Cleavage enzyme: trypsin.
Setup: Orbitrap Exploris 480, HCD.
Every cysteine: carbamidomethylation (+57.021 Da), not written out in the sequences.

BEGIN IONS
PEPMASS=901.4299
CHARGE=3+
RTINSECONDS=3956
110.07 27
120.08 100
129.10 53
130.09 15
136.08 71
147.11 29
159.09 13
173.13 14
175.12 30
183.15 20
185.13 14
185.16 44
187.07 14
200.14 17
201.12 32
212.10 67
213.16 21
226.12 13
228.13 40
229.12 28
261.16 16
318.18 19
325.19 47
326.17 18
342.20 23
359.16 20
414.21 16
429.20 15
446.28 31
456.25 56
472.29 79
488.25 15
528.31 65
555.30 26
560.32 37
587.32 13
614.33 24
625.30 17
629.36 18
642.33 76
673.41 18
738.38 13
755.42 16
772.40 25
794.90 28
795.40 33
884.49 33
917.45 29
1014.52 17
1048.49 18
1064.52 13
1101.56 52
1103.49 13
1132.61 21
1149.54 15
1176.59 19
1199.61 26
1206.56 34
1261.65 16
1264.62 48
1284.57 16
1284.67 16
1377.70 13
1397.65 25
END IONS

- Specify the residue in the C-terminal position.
  K = lysine.

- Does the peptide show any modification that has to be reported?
  No.

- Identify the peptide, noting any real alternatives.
    DAFPNDHPLYGGLVGTMCQTPLGNK (99%)

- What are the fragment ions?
  m/z 110.07: immonium H
m/z 120.08: immonium F
m/z 129.10: y1-H2O
m/z 130.09: y1-NH3
m/z 136.08: immonium Y
m/z 147.11: y1
m/z 187.07: b2
m/z 228.13: int GGL
m/z 261.16: y2
m/z 318.18: y3
m/z 488.25: int PLYGG
m/z 528.31: y5
m/z 629.36: y6
m/z 917.45: y8
m/z 1048.49: y9
m/z 1149.54: y10
m/z 1206.56: y11
m/z 1284.57: b12
m/z 1397.65: b13
Probable co-eluting peptide: VLPNLYSELNADPVTR (2+), giving y1 175.12, b2 213.16, y4 472.29, y5 587.32, y7 772.40, y9 1014.52, y10 1101.56, y11 1264.62, y12 1377.70